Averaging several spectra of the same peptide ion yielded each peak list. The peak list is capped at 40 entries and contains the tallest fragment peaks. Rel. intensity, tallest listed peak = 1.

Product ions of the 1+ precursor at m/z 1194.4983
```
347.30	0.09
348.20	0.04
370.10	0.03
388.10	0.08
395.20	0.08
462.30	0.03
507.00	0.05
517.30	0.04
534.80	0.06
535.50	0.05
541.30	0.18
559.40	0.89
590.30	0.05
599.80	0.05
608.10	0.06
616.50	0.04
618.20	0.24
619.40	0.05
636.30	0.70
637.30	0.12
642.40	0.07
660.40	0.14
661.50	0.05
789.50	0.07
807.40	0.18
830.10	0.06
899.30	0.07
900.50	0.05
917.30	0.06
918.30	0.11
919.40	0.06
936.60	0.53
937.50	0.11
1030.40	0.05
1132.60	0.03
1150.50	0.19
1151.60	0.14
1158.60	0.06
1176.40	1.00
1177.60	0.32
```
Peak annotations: 347.30 y3, 559.40 y5, 660.40 y6, 807.40 y7, 936.60 y8, 636.30 b5, 541.30 y5-H2O, 618.20 b5-H2O, 917.30 b8-H2O, 918.30 b8-NH3, 1030.40 b9-H2O, 1176.40 precursor-H2O, 637.30 b5 13C, 661.50 y6 13C, 919.40 b8-NH3 13C, 937.50 y8 13C
Putative peptide: C[Pyro-carbamidomethyl]DEFTPDSLK 0.99
Mods: cyclised carbamidomethylation on C1
Intensity explained: 72%
Backbone bonds with an ion: 5 of 9
Protein: Uncharacterized Nudix hydrolase YfcD (yfcD, P65556)
Residues: 150-159

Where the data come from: The sample was taken from Escherichia coli. Fragmented by CID. Fragment tolerance: 0.5 m/z.